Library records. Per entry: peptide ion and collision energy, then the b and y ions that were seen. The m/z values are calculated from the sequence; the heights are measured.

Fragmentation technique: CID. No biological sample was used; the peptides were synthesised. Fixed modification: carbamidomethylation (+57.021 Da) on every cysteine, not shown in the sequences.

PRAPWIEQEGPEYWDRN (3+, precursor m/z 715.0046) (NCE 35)
Mz:211.63, ab:2, ion:b4++
Mz:254.16, ab:10, ion:b2
Mz:289.16, ab:12, ion:y2
Mz:295.64, ab:6, ion:y4++
Mz:304.67, ab:4, ion:b5++
Mz:325.20, ab:13, ion:b3
Mz:361.21, ab:4, ion:b6++
Mz:377.17, ab:4, ion:y5++
Mz:404.19, ab:23, ion:y3
Mz:422.25, ab:6, ion:b4
Mz:425.73, ab:17, ion:b7++
Mz:441.69, ab:8, ion:y6++
Mz:490.22, ab:90, ion:y7++
Mz:518.73, ab:54, ion:y8++
Mz:554.28, ab:94, ion:b9++
Mz:582.79, ab:100, ion:b10++
Mz:583.25, ab:75, ion:y9++
Mz:590.27, ab:75, ion:y4
Mz:608.33, ab:54, ion:b5
Mz:631.32, ab:15, ion:b11++
Mz:647.28, ab:50, ion:y10++
Mz:695.84, ab:40, ion:b12++
Mz:721.41, ab:42, ion:b6
Mz:753.33, ab:54, ion:y5
Mz:768.34, ab:25, ion:y12++
Mz:777.37, ab:58, ion:b13++
Mz:850.46, ab:62, ion:b7
Mz:861.38, ab:21, ion:y13++
Mz:870.41, ab:38, ion:b14++
Mz:882.37, ab:17, ion:y6
Mz:909.91, ab:15, ion:y14++
Mz:927.93, ab:19, ion:b15++
Mz:945.43, ab:23, ion:y15++
Mz:978.52, ab:23, ion:b8
Mz:979.43, ab:75, ion:y7
Mz:1005.98, ab:37, ion:b16++
Mz:1036.45, ab:88, ion:y8
Mz:1107.56, ab:44, ion:b9
Mz:1164.58, ab:42, ion:b10
Mz:1165.49, ab:46, ion:y9
Mz:1293.55, ab:8, ion:y10
Mz:1422.59, ab:4, ion:y11

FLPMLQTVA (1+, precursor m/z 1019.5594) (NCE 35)
Mz:489.25, ab:1, ion:b4
Mz:602.34, ab:4, ion:b5
Mz:730.40, ab:12, ion:b6
Mz:759.41, ab:22, ion:y7
Mz:831.44, ab:13, ion:b7
Mz:930.51, ab:100, ion:b8

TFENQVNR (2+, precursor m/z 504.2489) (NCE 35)
Mz:175.12, ab:7, ion:y1
Mz:249.12, ab:37, ion:b2
Mz:289.16, ab:25, ion:y2
Mz:378.17, ab:11, ion:b3
Mz:380.19, ab:6, ion:y6++
Mz:388.23, ab:24, ion:y3
Mz:453.73, ab:13, ion:y7++
Mz:492.21, ab:6, ion:b4
Mz:516.29, ab:10, ion:y4
Mz:620.27, ab:8, ion:b5
Mz:630.33, ab:37, ion:y5
Mz:719.34, ab:6, ion:b6
Mz:759.37, ab:100, ion:y6
Mz:833.38, ab:3, ion:b7

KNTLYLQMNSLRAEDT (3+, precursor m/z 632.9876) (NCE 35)
Mz:235.09, ab:7, ion:y2
Mz:364.14, ab:1, ion:y3
Mz:367.22, ab:2, ion:b6++
Mz:431.25, ab:7, ion:b7++
Mz:435.17, ab:5, ion:y4
Mz:453.22, ab:2, ion:y8++
Mz:457.28, ab:2, ion:b4
Mz:496.77, ab:8, ion:b8++
Mz:518.74, ab:4, ion:y9++
Mz:553.79, ab:5, ion:b9++
Mz:582.77, ab:4, ion:y10++
Mz:591.27, ab:7, ion:y5
Mz:597.30, ab:15, ion:b10++
Mz:620.34, ab:6, ion:b5
Mz:653.84, ab:3, ion:b11++
Mz:704.36, ab:6, ion:y6
Mz:720.84, ab:3, ion:y12++
Mz:731.90, ab:29, ion:b12++
Mz:767.41, ab:18, ion:b13++
Mz:791.39, ab:5, ion:y7
Mz:831.94, ab:100, ion:b14++
Mz:861.48, ab:11, ion:b7
Mz:889.45, ab:60, ion:b15++
Mz:905.43, ab:6, ion:y8
Mz:992.52, ab:2, ion:b8
Mz:1036.47, ab:3, ion:y9

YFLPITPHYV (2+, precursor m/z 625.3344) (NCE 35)
Mz:311.14, ab:56, ion:b2
Mz:413.73, ab:8, ion:y7++
Mz:418.21, ab:2, ion:y3
Mz:424.22, ab:34, ion:b3
Mz:470.27, ab:29, ion:y8++
Mz:515.26, ab:10, ion:y4
Mz:521.28, ab:2, ion:b4
Mz:543.80, ab:4, ion:y9++
Mz:566.79, ab:35, ion:b9++
Mz:616.31, ab:41, ion:y5
Mz:634.36, ab:3, ion:b5
Mz:729.39, ab:2, ion:y6
Mz:735.41, ab:5, ion:b6
Mz:826.45, ab:100, ion:y7
Mz:939.53, ab:21, ion:y8
Mz:1132.58, ab:1, ion:b9

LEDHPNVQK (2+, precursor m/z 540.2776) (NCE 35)
Mz:243.13, ab:9, ion:b2
Mz:248.11, ab:2, ion:b4++
Mz:275.17, ab:7, ion:y2
Mz:296.64, ab:5, ion:b5++
Mz:353.66, ab:4, ion:b6++
Mz:358.16, ab:12, ion:b3
Mz:361.70, ab:37, ion:y6++
Mz:374.24, ab:7, ion:y3
Mz:403.20, ab:9, ion:b7++
Mz:419.21, ab:69, ion:y7++
Mz:467.22, ab:23, ion:b8++
Mz:483.74, ab:20, ion:y8++
Mz:488.28, ab:27, ion:y4
Mz:495.22, ab:59, ion:b4
Mz:585.34, ab:100, ion:y5
Mz:592.27, ab:2, ion:b5
Mz:706.32, ab:11, ion:b6
Mz:722.39, ab:20, ion:y6
Mz:805.38, ab:5, ion:b7
Mz:837.42, ab:37, ion:y7
Mz:933.44, ab:6, ion:b8